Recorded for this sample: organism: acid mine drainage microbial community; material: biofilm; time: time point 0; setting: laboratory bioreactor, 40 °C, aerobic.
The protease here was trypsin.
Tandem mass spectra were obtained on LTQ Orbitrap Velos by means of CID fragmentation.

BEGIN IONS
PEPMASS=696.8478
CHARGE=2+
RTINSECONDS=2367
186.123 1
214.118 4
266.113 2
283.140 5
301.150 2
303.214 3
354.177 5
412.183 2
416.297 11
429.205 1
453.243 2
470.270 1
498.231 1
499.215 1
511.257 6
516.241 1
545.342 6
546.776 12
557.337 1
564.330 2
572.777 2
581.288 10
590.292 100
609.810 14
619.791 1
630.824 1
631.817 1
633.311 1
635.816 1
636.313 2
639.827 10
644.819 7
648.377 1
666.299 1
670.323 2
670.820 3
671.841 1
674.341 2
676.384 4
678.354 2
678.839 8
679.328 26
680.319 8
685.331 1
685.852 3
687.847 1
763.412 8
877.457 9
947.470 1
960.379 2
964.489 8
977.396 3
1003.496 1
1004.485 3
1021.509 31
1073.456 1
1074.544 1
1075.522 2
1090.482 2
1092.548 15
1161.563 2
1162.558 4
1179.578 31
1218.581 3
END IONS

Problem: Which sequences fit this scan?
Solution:
1. NVSAGSNSMELKR [0.99]

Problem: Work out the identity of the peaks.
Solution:
186.12  a2
214.12  b2
283.14  b3-H2O
301.15  b3
303.21  y2
354.18  b4-H2O
412.18  b5-NH3
416.30  y3
429.21  b5
498.23  b6-H2O
499.22  b6-NH3
511.26  y9++
516.24  b6
545.34  y4
546.78  y10++
581.29  y11-H2O++
590.29  y11++
630.82  y12-H2O++
639.83  y12++
676.38  y5
687.85  parent-H2O++
763.41  y6
877.46  y7
960.38  b10-NH3
964.49  y8
977.40  b10
1003.50  y9-H2O
1004.49  y9-NH3
1021.51  y9
1073.46  b11-NH3
1074.54  y10-H2O
1075.52  y10-NH3
1090.48  b11
1092.55  y10
1161.56  y11-H2O
1162.56  y11-NH3
1179.58  y11
1218.58  b12

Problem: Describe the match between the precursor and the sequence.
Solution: theoretical_mz=696.8486; error=-1.2 ppm.

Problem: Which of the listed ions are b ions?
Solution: b2, b3, b5, b6, b10, b11 and b12.

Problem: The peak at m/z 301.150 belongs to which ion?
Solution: m/z 301.150 is due to b3, that is, the first 3 residues (NVS), charge 1+.